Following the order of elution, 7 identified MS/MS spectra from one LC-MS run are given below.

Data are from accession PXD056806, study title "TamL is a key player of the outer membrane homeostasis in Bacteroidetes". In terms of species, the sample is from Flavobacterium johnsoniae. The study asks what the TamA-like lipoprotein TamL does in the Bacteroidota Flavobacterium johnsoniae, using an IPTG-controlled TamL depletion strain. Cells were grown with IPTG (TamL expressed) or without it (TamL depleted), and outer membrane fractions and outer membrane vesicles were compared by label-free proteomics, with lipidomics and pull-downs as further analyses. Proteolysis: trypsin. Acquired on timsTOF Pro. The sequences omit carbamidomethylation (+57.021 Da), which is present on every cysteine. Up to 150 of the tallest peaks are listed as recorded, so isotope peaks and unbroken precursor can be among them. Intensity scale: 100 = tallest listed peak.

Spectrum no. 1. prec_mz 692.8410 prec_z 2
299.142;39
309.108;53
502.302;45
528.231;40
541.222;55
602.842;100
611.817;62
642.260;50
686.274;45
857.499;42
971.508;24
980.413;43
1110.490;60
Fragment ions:
ion	m/z
y4+	502.302
y8+	857.499
y9+ +N	971.508
b5+	642.260
b9-NH3+	980.413
a2+	299.142
Peptide: YYSNNGAINIQK (0.90)
Intensity explained: 37%
Bond coverage: 4 of 11
Protein's organism: Flavobacterium johnsoniae
Observed mass: 1383.667 Da
Residues the ladder does not order: Y1-S3, G6-I8, N9-K12

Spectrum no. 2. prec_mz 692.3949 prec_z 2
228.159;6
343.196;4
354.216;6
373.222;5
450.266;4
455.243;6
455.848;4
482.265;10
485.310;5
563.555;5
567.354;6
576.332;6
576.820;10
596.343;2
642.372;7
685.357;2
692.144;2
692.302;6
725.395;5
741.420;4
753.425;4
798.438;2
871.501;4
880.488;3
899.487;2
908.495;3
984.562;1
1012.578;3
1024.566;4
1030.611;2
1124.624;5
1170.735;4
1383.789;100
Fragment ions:
ion	m/z
y4+	485.310
y8+	984.562
b3+ +TLQ	343.196
b8+	899.487
b9+ +I	1012.578
y3-H2O+	354.216
y5-H2O+	596.343
y9-NH3+	1024.566
y10-H2O++	576.332
y10-NH3++	576.820
b7-NH3+	753.425
precursor+	1383.789
Peptide: TLQGEKIEIQPK (0.90)
Intensity explained: 61%
Bond coverage: 4 of 11
Observed mass: 1382.775 Da
Residues the ladder does not order: T1-Q3, E5-E8, Q10-K12

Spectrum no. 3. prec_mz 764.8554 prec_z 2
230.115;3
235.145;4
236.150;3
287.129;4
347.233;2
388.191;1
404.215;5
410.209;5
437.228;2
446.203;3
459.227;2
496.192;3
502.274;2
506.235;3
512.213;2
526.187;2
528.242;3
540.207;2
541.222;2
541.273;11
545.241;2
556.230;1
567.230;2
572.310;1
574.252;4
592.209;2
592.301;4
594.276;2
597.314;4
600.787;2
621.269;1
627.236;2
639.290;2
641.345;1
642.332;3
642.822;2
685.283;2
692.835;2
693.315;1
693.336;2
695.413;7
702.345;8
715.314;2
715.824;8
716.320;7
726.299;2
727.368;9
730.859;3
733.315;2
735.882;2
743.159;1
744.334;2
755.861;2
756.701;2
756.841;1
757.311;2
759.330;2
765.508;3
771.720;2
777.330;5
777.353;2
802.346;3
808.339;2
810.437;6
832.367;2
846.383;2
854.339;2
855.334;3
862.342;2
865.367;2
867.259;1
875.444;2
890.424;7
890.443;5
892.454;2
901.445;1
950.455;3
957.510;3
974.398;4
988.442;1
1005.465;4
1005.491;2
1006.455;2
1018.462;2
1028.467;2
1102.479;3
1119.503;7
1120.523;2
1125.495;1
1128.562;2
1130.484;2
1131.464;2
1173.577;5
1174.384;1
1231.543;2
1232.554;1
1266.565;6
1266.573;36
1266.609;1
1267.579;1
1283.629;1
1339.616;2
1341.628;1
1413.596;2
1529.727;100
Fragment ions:
ion	m/z
y3+ +QEK	404.215
y4+ +H	541.273
y6+ +SV	727.368
y7+ +Y	890.443
y8+ +D	1005.465
y9+ +N	1119.503
y10+ +F	1266.573
y11++ +Y	715.314
b3+ +VYF	410.209
b5+ +ND	639.290
b6+ +Y	802.346
b8+ +SV	988.442
b9+ +H	1125.495
y9-NH3+	1102.479
b4-H2O+	506.235
b5-H2O+	621.269
a2+	235.145
precursor-H2O++	755.861
int. YFND	540.207
y10+ iso1	1267.579
Peptide: VYFNDYSVHQEK (0.99)
Intensity explained: 26%
Bond coverage: 8 of 11
Protein's organism: Flavobacterium johnsoniae
Observed mass: 1527.696 Da
Residues the ladder does not order: S7-V8, Q10-K12

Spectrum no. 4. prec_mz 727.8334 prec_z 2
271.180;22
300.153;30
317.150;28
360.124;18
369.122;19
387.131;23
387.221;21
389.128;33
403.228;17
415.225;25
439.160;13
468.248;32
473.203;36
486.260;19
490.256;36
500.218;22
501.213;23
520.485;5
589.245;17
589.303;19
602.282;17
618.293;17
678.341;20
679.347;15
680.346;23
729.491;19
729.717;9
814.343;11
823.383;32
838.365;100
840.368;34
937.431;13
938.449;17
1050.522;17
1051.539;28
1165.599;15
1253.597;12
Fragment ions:
ion	m/z
y4+	403.228
y5+ +S	490.256
y7+ +TS	678.341
y8+ +C	838.365
y9+ +V	937.431
y10+ +L	1050.522
y12-NH3++	618.293
b4-H2O+	387.131
b5-H2O+	500.218
y7+ iso1	679.347
Peptide: AMSDLVCTSSNAAK (0.90)
Intensity explained: 33%
Bond coverage: 6 of 13
Protein's organism: Flavobacterium johnsoniae
Observed mass: 1453.652 Da
Residues the ladder does not order: A1-D4, T8-S9, N11-K14

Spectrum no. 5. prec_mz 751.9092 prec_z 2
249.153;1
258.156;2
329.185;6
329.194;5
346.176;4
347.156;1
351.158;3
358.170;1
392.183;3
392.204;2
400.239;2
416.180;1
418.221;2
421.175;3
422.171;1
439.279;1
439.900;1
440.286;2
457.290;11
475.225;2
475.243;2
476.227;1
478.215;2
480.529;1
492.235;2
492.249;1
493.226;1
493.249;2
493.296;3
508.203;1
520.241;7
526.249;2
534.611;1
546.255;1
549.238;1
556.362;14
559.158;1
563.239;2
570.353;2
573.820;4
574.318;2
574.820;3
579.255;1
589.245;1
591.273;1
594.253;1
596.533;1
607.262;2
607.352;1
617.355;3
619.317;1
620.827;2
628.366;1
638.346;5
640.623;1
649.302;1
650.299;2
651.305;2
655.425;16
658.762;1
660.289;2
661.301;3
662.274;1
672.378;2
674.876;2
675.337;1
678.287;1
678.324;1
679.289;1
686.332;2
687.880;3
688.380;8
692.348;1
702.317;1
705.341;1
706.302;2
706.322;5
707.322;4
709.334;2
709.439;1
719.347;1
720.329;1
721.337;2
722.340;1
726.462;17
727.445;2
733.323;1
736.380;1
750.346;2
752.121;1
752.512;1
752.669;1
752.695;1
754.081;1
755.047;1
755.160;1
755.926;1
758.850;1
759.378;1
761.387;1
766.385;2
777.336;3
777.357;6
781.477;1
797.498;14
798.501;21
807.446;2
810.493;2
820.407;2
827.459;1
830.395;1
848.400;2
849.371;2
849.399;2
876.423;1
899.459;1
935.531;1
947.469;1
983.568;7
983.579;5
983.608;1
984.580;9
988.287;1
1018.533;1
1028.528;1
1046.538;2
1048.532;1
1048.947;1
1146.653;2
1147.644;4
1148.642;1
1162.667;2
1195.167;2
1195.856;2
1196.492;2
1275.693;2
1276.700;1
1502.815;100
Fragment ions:
ion	m/z
y3+ +PGR	329.194
y4+ +K	457.290
y5+ +V	556.362
y6+ +V	655.425
y7+ +A	726.462
y8+ +A	797.498
y9+ +W	983.579
y10+ +Y	1146.653
y10++	573.820
y11+ +E	1275.693
y11++	638.346
y12++ +V	687.880
b5+	520.241
b6+ +W	706.322
b7+ +A	777.357
b8+ +A	848.400
b9+ +V	947.469
b10+ +V	1046.538
y4-H2O+	439.279
y7-NH3+	709.439
b10-H2O+	1028.528
a5+	492.249
a6+	678.324
a10+	1018.533
precursor+	1502.815
int. VEY	392.183
y10++ iso1	574.318
b6+ iso1	707.322
b8+ iso1	849.399
y11+ iso1	1276.700
Peptide: GAVEYWAAVVKPGR (0.99)
Intensity explained: 54%
Bond coverage: 10 of 13
Protein's organism: Flavobacterium johnsoniae
Observed mass: 1501.804 Da
Residues the ladder does not order: G1-A2, P12-R14

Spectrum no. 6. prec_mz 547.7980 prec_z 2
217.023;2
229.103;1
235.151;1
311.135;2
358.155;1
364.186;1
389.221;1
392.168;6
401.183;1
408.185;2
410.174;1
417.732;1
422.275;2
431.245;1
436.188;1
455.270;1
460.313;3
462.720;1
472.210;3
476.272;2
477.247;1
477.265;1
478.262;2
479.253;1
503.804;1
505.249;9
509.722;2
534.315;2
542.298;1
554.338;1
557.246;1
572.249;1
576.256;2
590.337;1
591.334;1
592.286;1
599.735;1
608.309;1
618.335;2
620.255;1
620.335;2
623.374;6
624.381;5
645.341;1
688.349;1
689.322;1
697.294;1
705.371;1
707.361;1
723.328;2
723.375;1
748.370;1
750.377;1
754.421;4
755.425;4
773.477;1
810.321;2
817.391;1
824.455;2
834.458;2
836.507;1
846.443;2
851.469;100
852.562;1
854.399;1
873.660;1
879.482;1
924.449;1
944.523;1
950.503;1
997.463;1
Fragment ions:
ion	m/z
y4+	460.313
y5+ +Y	623.374
y6+ +M	754.421
y7+ +P	851.469
b7+	748.370
y7-NH3+	834.458
y7-NH3++	417.732
int. PM	229.103
int. PMYL	505.249
int. PMYLL	618.335
y5+ iso1	624.381
Peptide: SGVPMYLLSK (0.90)
Intensity explained: 62%
Bond coverage: 5 of 9
Observed mass: 1093.581 Da
Residues the ladder does not order: S1-V3, L8-K10

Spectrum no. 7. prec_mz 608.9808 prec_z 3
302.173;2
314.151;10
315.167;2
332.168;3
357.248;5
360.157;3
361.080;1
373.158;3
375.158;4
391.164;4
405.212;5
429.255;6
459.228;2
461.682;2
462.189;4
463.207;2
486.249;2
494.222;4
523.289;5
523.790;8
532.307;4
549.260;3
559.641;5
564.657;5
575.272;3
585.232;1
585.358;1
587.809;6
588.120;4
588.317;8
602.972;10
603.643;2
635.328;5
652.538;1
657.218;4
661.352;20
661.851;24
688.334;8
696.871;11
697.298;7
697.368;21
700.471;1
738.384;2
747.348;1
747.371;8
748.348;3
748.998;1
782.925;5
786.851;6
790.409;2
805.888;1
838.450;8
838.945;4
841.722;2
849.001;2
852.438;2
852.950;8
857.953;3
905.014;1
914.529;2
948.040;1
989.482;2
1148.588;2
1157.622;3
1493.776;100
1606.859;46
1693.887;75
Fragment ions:
ion	m/z
y9++	523.289
y10++ +E	587.809
y11++ +F	661.352
y12++ +A	696.871
y13+ +T	1493.776
y14+ +I	1606.859
y15+ +S	1693.887
b3+ +MSI	332.168
y6-NH3+	688.334
y13-H2O++	738.384
y15-H2O++	838.450
b3-H2O+	314.151
b5-H2O+	486.249
b9-H2O+	989.482
precursor-H2O+++	602.972
int. SIT	302.173
int. FEN	391.164
y11++ iso1	661.851
y15-H2O++ iso1	838.945
Peptide: MSITAFENLISSAERR (0.90)
Intensity explained: 66%
Bond coverage: 7 of 15
Protein's organism: Flavobacterium johnsoniae
Observed mass: 1823.921 Da
Residues the ladder does not order: N8-R16